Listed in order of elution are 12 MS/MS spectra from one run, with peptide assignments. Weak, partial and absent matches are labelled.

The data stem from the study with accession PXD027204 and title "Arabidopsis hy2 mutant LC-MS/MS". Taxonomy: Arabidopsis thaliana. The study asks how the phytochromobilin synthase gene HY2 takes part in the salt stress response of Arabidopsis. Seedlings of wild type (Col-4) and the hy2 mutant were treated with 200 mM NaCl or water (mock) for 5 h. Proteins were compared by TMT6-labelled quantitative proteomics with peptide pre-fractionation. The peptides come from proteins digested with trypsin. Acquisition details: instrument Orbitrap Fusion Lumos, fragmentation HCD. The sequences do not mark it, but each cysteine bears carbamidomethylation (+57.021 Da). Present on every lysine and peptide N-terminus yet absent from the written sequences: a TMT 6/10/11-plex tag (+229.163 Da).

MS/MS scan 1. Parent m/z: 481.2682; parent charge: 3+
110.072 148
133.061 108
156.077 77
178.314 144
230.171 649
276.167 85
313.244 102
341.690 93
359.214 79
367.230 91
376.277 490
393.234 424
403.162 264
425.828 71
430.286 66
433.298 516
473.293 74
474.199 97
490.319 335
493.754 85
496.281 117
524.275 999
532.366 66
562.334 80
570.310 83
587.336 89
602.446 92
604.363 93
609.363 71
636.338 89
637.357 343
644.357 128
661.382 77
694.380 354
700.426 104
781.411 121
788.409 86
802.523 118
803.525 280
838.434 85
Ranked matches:
- YMIGSGNNK: 99%
Backbone bonds with an ion: 8 of 8
Peaks accounted for:
- 230.171: cleaved tag
- 376.277: y1
- 393.234: b1
- 473.293: y2-NH3
- 490.319: y2
- 496.281: a2
- 524.275: b2
- 587.336: y3-NH3
- 604.363: y3
- 609.363: a3
- 637.357: b3
- 644.357: y4-NH3
- 661.382: y4
- 694.380: b4
- 781.411: b5
- 788.409: y6-NH3
- 838.434: b6

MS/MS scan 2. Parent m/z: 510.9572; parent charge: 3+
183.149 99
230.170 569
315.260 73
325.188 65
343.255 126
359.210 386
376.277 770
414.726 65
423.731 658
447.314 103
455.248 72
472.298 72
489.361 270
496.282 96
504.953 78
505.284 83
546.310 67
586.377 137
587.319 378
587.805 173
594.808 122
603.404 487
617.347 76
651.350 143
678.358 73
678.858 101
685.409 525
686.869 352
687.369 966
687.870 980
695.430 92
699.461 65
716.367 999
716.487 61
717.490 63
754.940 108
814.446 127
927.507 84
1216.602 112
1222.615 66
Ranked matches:
- ILNDETFAK with a sodium ion in place of a proton (+21.982 Da) (unlocalised): 90%
Peaks accounted for:
- 230.170: cleaved tag
- 315.260: a1
- 343.255: b1
- 376.277: y1
- 414.726: y5-H2O²⁺
- 423.731: y5²⁺
- 447.314: y2
- 504.953: precursor-H2O³⁺
- 505.284: precursor-NH3³⁺
- 594.808: y8²⁺
- 685.409: b4
- 695.430: y4

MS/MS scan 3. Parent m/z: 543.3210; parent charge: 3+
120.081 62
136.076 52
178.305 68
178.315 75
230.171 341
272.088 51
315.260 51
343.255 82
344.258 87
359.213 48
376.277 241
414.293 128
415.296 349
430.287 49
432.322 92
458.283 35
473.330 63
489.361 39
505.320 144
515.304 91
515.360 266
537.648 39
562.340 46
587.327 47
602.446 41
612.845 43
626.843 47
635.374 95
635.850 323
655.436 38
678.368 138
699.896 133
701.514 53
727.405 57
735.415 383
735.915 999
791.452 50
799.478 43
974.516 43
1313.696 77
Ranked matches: no reliable match

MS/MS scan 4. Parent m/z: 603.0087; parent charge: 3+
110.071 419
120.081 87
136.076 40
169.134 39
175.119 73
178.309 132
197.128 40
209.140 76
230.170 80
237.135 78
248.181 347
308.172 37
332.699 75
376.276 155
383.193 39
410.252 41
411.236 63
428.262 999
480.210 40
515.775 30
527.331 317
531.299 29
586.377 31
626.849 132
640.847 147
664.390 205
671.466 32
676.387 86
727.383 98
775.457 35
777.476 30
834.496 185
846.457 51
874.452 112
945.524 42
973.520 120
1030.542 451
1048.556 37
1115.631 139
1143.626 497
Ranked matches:
- Q(-nh3)EGLSFVGLHVPVGR: 70%
Peaks accounted for:
- 110.071: immonium H
- 120.081: immonium F
- 169.134: internal-VP-CO
- 175.119: y1
- 197.128: internal-VP
- 209.140: internal-HV-CO
- 230.170: cleaved tag
- 237.135: internal-HV
- 308.172: internal-GLH
- 332.699: y6²⁺
- 410.252: y4-H2O
- 411.236: y4-NH3
- 428.262: y4
- 527.331: y5
- 640.847: b10²⁺
- 664.390: y6
- 727.383: b5
- 777.476: y7
- 834.496: y8
- 846.457: a6
- 874.452: b6
- 945.524: a7
- 973.520: b7
- 1030.542: b8
- 1115.631: a9
- 1143.626: b9

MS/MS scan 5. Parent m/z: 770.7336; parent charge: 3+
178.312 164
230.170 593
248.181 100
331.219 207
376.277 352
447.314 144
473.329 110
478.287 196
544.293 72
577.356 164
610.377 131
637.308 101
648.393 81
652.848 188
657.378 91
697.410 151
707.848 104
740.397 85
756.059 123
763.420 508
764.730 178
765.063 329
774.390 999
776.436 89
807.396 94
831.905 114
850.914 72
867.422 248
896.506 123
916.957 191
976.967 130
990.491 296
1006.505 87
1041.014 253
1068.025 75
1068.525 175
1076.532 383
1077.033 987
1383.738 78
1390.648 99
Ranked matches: no peptide assigned

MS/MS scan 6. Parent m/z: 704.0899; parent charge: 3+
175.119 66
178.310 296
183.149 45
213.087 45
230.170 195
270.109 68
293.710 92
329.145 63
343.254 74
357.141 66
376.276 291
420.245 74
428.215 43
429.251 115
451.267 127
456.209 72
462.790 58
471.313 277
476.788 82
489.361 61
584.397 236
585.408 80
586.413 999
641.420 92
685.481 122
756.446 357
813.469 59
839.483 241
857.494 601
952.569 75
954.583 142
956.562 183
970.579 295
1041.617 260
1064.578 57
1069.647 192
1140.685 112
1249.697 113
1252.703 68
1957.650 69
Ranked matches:
- GAIIGDTIVSGT(-h2o)EVPIK: 60%
- GAIIGDTIVSGTE(-h2o)VPIK: 20%
- GAIIGDTIVS(-h2o)GTEVPIK: 10%
Positional isomers that this scan does not fully resolve.
Peaks accounted for (best match):
- 213.087: internal-T(-h2o)E
- 230.170: cleaved tag
- 270.109: internal-GT(-h2o)E
- 293.710: y3²⁺
- 357.141: internal-SGT(-h2o)E
- 376.276: y1
- 471.313: b3
- 489.361: y2
- 584.397: b4
- 586.413: y3
- 641.420: b5
- 685.481: y4
- 756.446: b6
- 839.483: b7-H2O
- 857.494: b7
- 952.569: b8-H2O
- 954.583: y7
- 970.579: b8
- 1041.617: y8
- 1069.647: b9
- 1140.685: y9

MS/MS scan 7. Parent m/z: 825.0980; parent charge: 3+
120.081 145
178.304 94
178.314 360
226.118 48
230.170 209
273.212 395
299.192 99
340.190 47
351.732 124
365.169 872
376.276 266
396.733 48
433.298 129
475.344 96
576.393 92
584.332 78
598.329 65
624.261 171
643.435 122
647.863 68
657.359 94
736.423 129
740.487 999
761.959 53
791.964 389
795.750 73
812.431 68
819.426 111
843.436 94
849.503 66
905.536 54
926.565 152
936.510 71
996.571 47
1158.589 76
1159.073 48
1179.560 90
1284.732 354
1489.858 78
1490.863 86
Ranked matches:
- KDYGSWVSNQLIPQTGEA with a sodium ion in place of a proton (+21.982 Da); the site is not settled: 40%
Peaks accounted for:
- 230.170: cleaved tag
- 351.732: b2²⁺
- 598.329: b6²⁺
- 624.261: y6
- 647.863: b7²⁺
- 812.431: b10²⁺
- 819.426: precursor-NH3³⁺
- 1179.560: y11

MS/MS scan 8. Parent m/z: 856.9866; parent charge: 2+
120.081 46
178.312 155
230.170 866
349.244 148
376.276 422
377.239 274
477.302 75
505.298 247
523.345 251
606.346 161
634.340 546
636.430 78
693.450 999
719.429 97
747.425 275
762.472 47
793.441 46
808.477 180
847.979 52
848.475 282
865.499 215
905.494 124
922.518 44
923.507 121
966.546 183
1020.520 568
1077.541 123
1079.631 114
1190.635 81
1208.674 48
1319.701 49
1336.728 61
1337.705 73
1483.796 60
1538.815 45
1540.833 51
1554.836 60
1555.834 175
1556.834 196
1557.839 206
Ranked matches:
- FQELTGN(deam)GIFK: 99%
Backbone bonds with an ion: 10 of 10
Peaks accounted for:
- 120.081: immonium F
- 230.170: cleaved tag
- 349.244: a1
- 376.276: y1
- 377.239: b1
- 477.302: a2
- 505.298: b2
- 523.345: y2
- 606.346: a3
- 634.340: b3
- 636.430: y3
- 693.450: y4
- 719.429: a4
- 747.425: b4
- 808.477: y5
- 847.979: precursor-H2O²⁺
- 848.475: b5
- 865.499: y6
- 905.494: b6
- 966.546: y7
- 1020.520: b7
- 1077.541: b8
- 1079.631: y8
- 1190.635: b9
- 1208.674: y9
- 1336.728: y10
- 1337.705: b10

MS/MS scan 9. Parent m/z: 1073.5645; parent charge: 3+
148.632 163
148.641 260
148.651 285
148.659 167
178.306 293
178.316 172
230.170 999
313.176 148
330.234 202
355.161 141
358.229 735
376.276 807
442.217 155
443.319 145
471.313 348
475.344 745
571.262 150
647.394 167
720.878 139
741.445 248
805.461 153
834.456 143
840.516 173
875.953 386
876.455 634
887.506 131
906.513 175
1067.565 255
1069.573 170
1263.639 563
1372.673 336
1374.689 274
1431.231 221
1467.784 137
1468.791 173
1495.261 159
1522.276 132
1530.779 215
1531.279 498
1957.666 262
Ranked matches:
- QIFSEFSGGTRPVDEVGLYTGTGDVK as its M+1 isotope: 35%
Peaks accounted for:
- 230.170: cleaved tag
- 330.234: a1
- 358.229: b1
- 376.276: y1
- 443.319: a2
- 471.313: b2
- 475.344: y2
- 647.394: y4
- 805.461: y6
- 834.456: b5
- 875.953: b14²⁺
- 876.455: b14²⁺ 13C
- 906.513: y7
- 1067.565: precursor-NH3³⁺
- 1069.573: y8
- 1467.784: y12
- 1468.791: y12 13C

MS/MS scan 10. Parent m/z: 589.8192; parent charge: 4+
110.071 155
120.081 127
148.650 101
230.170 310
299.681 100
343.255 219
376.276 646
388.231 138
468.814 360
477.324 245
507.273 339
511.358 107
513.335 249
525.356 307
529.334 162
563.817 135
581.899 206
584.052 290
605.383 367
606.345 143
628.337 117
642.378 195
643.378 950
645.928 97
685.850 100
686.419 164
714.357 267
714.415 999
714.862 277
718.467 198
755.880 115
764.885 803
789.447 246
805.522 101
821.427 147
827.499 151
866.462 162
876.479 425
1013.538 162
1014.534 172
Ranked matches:
- IWNALTGDELHSFEHK as its M+1 isotope: 99%
Backbone bonds with an ion: 15 of 15
Peaks accounted for:
- 110.071: immonium H
- 120.081: immonium F
- 230.170: cleaved tag
- 343.255: b1
- 376.276: y1
- 507.273: y6²⁺
- 513.335: y2
- 529.334: b2
- 563.817: y7²⁺
- 628.337: y8²⁺
- 642.378: y3
- 643.378: b3
- 685.850: y9²⁺
- 686.419: a4
- 714.357: y10²⁺
- 714.415: b4
- 714.862: y10²⁺ 13C
- 755.880: y11-H2O²⁺
- 764.885: y11²⁺
- 789.447: y4
- 821.427: y12²⁺
- 827.499: b5
- 876.479: y5
- 1013.538: y6
- 1014.534: y6 13C

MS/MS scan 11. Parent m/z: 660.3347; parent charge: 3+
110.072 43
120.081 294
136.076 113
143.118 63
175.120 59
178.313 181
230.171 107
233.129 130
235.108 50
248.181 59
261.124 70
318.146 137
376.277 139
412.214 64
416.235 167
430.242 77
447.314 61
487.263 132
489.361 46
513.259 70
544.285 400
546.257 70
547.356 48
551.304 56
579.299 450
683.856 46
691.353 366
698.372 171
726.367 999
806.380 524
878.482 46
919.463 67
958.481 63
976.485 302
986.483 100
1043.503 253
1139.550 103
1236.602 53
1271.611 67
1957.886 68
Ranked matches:
- SNYFPYGIDFGGPTGR as its M+2 isotope: 98%
Backbone bonds with an ion: 10 of 15
Peaks accounted for:
- 120.081: immonium F
- 136.076: immonium Y
- 175.120: y1
- 230.171: cleaved tag
- 233.129: internal-PY-CO
- 261.124: internal-PY
- 318.146: internal-PYG
- 430.242: y4
- 487.263: y5
- 544.285: y6
- 546.257: internal-PYGID
- 691.353: y7
- 806.380: y8
- 919.463: y9
- 958.481: y10-H2O
- 976.485: y10
- 1139.550: y11
- 1236.602: y12

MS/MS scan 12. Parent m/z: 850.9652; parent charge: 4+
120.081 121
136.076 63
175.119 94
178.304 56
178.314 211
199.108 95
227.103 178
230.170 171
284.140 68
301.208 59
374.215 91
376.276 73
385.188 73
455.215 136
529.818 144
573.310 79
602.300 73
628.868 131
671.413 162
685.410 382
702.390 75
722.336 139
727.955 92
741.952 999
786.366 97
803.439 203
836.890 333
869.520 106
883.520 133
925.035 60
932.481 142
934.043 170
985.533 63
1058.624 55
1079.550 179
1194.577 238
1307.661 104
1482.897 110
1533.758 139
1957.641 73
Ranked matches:
- EQDVKPTLLPWTPEIDFETNTLAQR as its M+1 isotope: 99%
Backbone bonds with an ion: 15 of 24
Peaks accounted for:
- 120.081: immonium F
- 175.119: y1
- 199.108: internal-PT
- 227.103: internal-PE
- 230.170: cleaved tag
- 284.140: internal-PW
- 374.215: y3
- 385.188: internal-PWT
- 455.215: internal-PEID
- 529.818: b5²⁺
- 602.300: b3
- 628.868: b7²⁺
- 685.410: b8²⁺
- 702.390: y6
- 741.952: b9²⁺
- 803.439: y7
- 883.520: b11²⁺
- 925.035: b12-H2O²⁺
- 932.481: y8
- 934.043: b12²⁺
- 1058.624: b5
- 1079.550: y9
- 1194.577: y10
- 1307.661: y11
- 1482.897: b9
- 1533.758: y13